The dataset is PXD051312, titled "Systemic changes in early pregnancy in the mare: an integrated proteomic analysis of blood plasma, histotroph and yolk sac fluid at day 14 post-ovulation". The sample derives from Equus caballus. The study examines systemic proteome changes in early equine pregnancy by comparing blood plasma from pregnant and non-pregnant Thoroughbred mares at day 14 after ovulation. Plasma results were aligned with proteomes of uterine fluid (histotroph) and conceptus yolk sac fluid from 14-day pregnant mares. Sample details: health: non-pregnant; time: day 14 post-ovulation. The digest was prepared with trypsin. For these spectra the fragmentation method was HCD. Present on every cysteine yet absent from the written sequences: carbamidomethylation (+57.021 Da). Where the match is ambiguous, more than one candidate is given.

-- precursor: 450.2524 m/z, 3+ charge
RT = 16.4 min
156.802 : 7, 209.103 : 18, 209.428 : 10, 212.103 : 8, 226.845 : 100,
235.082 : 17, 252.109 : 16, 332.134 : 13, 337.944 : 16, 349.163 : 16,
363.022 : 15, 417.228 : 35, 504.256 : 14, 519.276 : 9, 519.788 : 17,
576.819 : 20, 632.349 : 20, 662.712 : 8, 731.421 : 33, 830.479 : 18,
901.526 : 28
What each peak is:
632.349  y5
731.421  y6 +V
830.479  y7 +V
901.526  y8 +A
576.819  y10++ +NH
519.276  b5
349.163  internal PNH
Peptide matches:
1. VPNHAVVSRQNK (prob. 99%)
Modifications: none; Calculated mass: 1347.7371 Da; Intensity explained: 33%; From protein: Transferrin (TF, F6PKE1); Residues: 560-571; Protein's organism: Equus caballus; Observed mass: 1347.735 Da